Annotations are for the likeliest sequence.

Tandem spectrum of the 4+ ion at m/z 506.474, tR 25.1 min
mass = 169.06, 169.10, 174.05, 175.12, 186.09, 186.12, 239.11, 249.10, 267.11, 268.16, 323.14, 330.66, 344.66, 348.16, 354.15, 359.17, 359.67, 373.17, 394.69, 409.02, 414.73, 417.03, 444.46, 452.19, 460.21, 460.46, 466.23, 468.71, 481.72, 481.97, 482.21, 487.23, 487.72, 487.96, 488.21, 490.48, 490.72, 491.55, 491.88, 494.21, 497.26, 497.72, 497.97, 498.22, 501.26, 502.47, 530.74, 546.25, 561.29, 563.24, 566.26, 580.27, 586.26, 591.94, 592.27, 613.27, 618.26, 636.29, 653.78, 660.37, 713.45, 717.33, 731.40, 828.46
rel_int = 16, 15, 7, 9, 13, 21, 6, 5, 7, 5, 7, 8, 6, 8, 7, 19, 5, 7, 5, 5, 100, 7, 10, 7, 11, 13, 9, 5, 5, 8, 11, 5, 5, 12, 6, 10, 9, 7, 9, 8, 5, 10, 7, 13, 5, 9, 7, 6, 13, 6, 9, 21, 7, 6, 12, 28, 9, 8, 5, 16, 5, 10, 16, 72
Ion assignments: b2-NH3 at 169.06, b2 at 186.09, b3 at 323.14, b6^2 at 344.66, y2-NH3 at 348.16, y5^2 at 359.17, b7^2 at 373.17, y6^2 at 394.69, b4 at 452.19, y16^4 at 460.21, y16^4 M+1 at 460.46, y3 at 466.23, b9^2 at 482.21, y8^2 at 487.23, precursor-CH4SO^4 at 490.48, y13^3 at 491.55, y13^3 M+1 at 491.88, y9^2 at 530.74, y4-NH3 at 563.24, y10^2 at 566.26, y4 at 580.27, y16^3 at 613.27, b12^2 at 618.26, b13^2 at 653.78, y5 at 717.33
Hits: {"GQHEVHGM[Oxidation]ASANAHNTW[Dioxidation]K": "fairly confident, 85%"}
Modified residues: oxidation on M8 and dioxidation on W17; Calculated mass: 2021.8762 Da; Matched intensity: 35%; Precursor neutral mass: 2021.867 Da

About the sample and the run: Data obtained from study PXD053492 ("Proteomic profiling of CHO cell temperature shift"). Species: Cricetulus griseus. Experimental condition: strain: CHO-K1 (monoclonal antibody producing); material: cells; medium: SFM-II; treatment: temperature shift to 31 °C. Proteins were subjected to digestion with trypsin. The instrument was Orbitrap Eclipse, and the fragmentation method was HCD.